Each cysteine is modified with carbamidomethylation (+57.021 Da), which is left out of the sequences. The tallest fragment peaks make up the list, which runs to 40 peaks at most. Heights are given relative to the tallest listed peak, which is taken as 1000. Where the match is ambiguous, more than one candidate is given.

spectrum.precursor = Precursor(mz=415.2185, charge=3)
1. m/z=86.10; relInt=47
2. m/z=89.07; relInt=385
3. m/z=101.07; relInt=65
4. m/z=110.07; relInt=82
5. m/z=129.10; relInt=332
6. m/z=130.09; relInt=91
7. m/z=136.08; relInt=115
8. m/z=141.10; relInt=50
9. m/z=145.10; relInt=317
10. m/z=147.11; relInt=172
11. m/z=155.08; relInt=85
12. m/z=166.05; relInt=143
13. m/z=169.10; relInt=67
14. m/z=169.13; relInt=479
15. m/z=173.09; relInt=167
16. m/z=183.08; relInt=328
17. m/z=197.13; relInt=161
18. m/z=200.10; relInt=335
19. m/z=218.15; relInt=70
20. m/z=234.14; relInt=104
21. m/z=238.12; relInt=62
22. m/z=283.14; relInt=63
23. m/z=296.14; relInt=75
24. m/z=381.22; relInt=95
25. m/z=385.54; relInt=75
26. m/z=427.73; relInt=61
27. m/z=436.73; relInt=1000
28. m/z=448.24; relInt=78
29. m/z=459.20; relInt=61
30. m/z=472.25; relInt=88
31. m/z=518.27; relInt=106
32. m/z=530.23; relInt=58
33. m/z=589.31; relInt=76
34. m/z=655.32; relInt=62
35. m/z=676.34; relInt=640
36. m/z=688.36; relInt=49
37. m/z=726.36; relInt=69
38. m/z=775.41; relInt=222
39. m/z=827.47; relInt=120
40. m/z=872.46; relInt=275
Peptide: AQTAPVSAHYAK, very strong, 99%
Formula: C55H86N16O17
Calculated mass: 1242.6357 Da
Mass error: -1.6 ppm
Order taken from the database: A1-Q2
Peak labels:
147.11 → y1
218.15 → y2
381.22 → y3
518.27 → y4
589.31 → y5
676.34 → y6
775.41 → y7
872.46 → y8
436.73 → y8(2+)
472.25 → y9(2+)
200.10 → b2
129.10 → y1-H2O
130.09 → y1-NH3
427.73 → y8-H2O(2+)
183.08 → b2-NH3
283.14 → b3-H2O
141.10 → internal AP-CO
145.10 → internal TA-CO
155.08 → internal TA-H2O
169.10 → internal AP
169.13 → internal PV-CO
173.09 → internal TA
197.13 → internal PV
296.14 → internal SAH
459.20 → internal SAHY
655.32 → internal PVSAHY
101.07 → Imm-Q
110.07 → Imm-H
136.08 → Imm-Y

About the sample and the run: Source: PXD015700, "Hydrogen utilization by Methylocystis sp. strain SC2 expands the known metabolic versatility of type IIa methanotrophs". The sample material stems from Methylocystis hydrogenophila. The digesting enzyme was trypsin. Note that the instrument was Q Exactive.